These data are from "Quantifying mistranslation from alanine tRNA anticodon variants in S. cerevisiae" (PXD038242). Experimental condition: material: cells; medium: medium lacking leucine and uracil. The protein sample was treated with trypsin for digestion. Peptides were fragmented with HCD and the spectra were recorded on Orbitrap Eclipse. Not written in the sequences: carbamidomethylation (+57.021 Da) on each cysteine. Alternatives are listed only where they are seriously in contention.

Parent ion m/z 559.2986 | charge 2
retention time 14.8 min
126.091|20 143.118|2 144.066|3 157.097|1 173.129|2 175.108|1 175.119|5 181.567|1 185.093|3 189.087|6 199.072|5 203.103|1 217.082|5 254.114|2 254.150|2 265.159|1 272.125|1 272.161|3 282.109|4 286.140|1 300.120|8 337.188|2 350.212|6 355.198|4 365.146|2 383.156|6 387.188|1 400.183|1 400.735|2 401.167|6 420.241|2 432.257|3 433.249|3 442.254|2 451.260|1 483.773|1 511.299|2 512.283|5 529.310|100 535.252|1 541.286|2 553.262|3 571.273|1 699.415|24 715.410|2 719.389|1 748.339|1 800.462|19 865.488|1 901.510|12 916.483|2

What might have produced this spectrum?
DTTTK(ac)PSK(ac)R
Confidence: probable, 90%
Other possibilities: none in contention

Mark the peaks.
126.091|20 [imm. K(ac)-NH3] 143.118|2 [imm. K(ac)] 144.066|3 [?] 157.097|1 [internal PS-CO] 173.129|2 [?] 175.108|1 [internal TT-CO] 175.119|5 [y1] 181.567|1 [?] 185.093|3 [internal PS] 189.087|6 [a2] 199.072|5 [b2-H2O] 203.103|1 [internal TT] 217.082|5 [b2] 254.114|2 [?] 254.150|2 [internal TK(ac)-H2O] 265.159|1 [y4^2+] 272.125|1 [?] 272.161|3 [internal TK(ac)] 282.109|4 [?] 286.140|1 [b5-H2O^2+] 300.120|8 [b3-H2O] 337.188|2 [internal K(ac)PS-H2O] 350.212|6 [y5^2+] 355.198|4 [internal K(ac)PS] 365.146|2 [?] 383.156|6 [?] 387.188|1 [b7^2+] 400.183|1 [?] 400.735|2 [y6^2+] 401.167|6 [b4-H2O] 420.241|2 [?] 432.257|3 [y3] 433.249|3 [?] 442.254|2 [y7-H2O^2+] 451.260|1 [y7^2+] 483.773|1 [?] 511.299|2 [y4-H2O] 512.283|5 [y4-NH3] 529.310|100 [y4] 535.252|1 [?] 541.286|2 [?] 553.262|3 [?] 571.273|1 [b5-H2O] 699.415|24 [y5] 715.410|2 [?] 719.389|1 [?] 748.339|1 [?] 800.462|19 [y6] 865.488|1 [?] 901.510|12 [y7] 916.483|2 [?]

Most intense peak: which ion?
The peak at m/z 529.310 is the ion y4, which here means the last 4 residues (PSKR), charge 1+.

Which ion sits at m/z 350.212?
m/z 350.212 represents y5^2+, namely the last 5 residues (KPSKR), charge 2+.

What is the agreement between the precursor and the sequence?
Calc. m/z 559.2960, error +4.6 ppm.

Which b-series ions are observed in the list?
b2 and b7.